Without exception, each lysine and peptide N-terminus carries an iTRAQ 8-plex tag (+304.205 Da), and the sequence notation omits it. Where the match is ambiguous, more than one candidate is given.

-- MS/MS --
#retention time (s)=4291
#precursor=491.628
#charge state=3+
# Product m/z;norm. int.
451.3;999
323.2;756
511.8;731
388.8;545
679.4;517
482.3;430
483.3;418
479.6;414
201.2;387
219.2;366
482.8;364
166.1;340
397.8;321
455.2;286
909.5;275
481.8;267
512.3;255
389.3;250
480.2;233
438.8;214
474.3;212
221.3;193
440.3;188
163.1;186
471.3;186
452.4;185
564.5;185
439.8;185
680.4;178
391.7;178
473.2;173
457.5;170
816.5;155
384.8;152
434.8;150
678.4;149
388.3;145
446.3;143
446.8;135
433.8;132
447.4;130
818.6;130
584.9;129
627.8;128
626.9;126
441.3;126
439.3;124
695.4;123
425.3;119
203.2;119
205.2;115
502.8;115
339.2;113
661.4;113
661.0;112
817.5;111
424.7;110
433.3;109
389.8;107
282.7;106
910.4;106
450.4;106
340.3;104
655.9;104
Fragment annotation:
451.3,y1+
564.5,y2+
679.4,y3+
440.3,y5++
695.4,b4+
397.8,b5++
909.5,b6+
455.2,b6++
511.8,b7++
661.4,y3-H2O+
388.8,b5-H2O++
452.4,y1+ iso1
680.4,y3+ iso1
910.4,b6+ iso1
Best candidate: TSTTVDLK
Confidence: 0.98
Alternatives: nothing close
Mods: only the fixed ones
Elemental formula: C50[13C]14H113N15[15N]2O21
Share of listed intensity explained: 33%
Bonds covered: 5 of 7
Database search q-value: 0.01
Precursor neutral mass: 1471.862 Da
Order taken from the database: T1-T3

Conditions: Derived from Mus musculus. Sample conditions: strain: Ht22; material: cells; extract: PI3K p85 immunoprecipitate; mixed channels: astrocyte conditioned media x3, cell-free media x3, blocking-peptide negative control. Protein digestion was performed with trypsin. Instrument and fragmentation method: Orbitrap Fusion, CID. Fragments were measured at unit resolution, so match them within 0.5 m/z.